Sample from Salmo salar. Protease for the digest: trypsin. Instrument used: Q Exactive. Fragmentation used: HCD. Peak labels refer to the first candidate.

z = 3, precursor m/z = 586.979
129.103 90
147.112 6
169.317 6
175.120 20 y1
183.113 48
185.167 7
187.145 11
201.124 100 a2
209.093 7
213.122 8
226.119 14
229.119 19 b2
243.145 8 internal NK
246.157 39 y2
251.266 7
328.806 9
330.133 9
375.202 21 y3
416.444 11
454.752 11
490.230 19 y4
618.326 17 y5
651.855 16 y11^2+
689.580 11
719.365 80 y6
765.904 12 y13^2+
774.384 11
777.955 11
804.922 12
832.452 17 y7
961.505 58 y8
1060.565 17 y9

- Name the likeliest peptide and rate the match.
  * EVVENKVEITKDEAR - 99%

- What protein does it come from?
  Proteasome subunit beta (PSB4, B5X5F6), residues 189 to 203; it is shared, with other genes numbering 1.

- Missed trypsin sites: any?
  Missed cleavages: 2; C-terminal to K6 and K11.

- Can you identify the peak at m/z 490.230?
  The ion observed at m/z 490.230 is y4. It represents the last 4 residues (DEAR), charge 1+.

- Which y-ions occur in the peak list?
  y1, y2, y3, y4, y5, y6, y7, y8, y9, y11 and y13.